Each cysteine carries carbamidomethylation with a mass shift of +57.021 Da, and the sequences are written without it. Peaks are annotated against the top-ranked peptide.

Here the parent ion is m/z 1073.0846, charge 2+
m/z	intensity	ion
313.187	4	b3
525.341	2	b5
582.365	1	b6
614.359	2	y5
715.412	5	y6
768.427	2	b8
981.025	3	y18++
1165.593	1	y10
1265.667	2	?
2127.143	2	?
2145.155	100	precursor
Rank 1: LAQVLGGEIVSTFDTPDKVR (90%)
Molecular formula: C95H157N25O31
Theoretical neutral mass: 2144.1477 Da
Protein: T-complex protein 1 subunit beta (EDS130_LOCUS4238, A0A814DIE8)
Protein positions: 330-349
Measured neutral mass: 2144.155 Da

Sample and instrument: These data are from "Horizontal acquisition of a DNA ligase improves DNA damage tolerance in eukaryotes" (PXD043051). Origin (species): Adineta vaga. Conditions of this sample: material: whole animal soluble protein extract. Protease for the digest: trypsin. Analysis was carried out on timsTOF Pro.